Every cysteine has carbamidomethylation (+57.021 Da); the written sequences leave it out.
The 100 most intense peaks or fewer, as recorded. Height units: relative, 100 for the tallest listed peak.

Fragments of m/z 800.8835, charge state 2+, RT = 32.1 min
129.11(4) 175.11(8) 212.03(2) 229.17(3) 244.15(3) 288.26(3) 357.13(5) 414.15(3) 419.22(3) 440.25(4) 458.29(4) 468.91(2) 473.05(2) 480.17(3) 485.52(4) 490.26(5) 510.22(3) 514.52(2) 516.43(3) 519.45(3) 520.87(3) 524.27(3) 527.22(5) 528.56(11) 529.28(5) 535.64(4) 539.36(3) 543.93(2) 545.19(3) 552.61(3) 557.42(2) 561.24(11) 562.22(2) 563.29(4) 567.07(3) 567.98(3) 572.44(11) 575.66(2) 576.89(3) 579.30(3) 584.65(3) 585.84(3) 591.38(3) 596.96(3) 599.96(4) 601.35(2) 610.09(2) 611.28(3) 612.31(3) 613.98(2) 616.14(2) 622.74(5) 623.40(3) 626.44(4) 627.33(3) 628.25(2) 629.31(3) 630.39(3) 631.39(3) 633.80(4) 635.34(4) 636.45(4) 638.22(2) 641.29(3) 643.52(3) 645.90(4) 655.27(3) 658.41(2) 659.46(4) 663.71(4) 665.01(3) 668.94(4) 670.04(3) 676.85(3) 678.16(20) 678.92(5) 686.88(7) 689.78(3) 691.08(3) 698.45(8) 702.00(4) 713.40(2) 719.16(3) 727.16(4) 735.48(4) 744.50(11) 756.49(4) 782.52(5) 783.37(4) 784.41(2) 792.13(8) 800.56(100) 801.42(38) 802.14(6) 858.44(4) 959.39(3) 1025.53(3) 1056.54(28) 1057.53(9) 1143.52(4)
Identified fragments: 175.11 y_1, 229.17 b_2, 288.26 y_2, 357.13 b_3, 419.22 y_3, 440.25 b_4-18, 458.29 b_4, 490.26 y_4, 527.22 b_5-18, 528.56 y_9^2, 545.19 b_5, 561.24 y_5, 562.22 y_5 isotope, 572.44 y_10^2, 622.74 y_11^2, 678.16 y_12-18^2 or y_12-17^2, 698.45 y_6, 744.50 y_13^2, 792.13 prec-18^2, 858.44 y_7, 959.39 y_8, 1056.54 y_9, 1057.53 y_9 isotope, 1143.52 y_10
Shortlist:
- IDQTSPTCHAAMLR (confident, 99%)
Modified residues: only the fixed ones | Formula: C65H109N21O22S2 | Monoisotopic mass: 1599.7497 Da | Explained intensity: 32% | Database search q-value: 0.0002 | Observed mass: 1599.752 Da | Residues whose order the peaks leave open: none

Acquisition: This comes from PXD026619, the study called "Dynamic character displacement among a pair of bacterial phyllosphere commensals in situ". Species listed for the study: Rhizobium sp. Leaf68 and Sphingomonas sp. Leaf257. Proteolysis: trypsin. For these measurements the instrument was Orbitrap Fusion and fragmentation was done by HCD. Fragment masses are of low resolution, good to about 0.5 m/z.